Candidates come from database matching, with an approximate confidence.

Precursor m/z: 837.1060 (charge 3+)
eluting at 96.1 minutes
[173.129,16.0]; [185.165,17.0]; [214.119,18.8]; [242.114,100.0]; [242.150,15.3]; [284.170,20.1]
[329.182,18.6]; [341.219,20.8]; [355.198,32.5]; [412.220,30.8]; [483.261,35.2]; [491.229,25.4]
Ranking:
  [Acetyl]-AQLGAVVAVASSFFC[Carbamidomethyl]ASLFSAVHK	60%
  something else	40%
Measured neutral mass: 2508.296 Da
Annotated peaks:
b2 242.114
b5 483.261
b3 355.198
b4 412.220
internal-LGAV 341.219
y2 284.170
a2 214.119
internal-AVAS 329.182
internal-QL 242.150

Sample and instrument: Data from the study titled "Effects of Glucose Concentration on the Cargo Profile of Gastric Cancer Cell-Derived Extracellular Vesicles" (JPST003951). The origin of the sample is Mus musculus. The sample: strain: GAN-KP gastric cancer cells; material: extracellular vesicles from conditioned medium. Peptides were generated by digestion with trypsin. The instrument used was Q Exactive.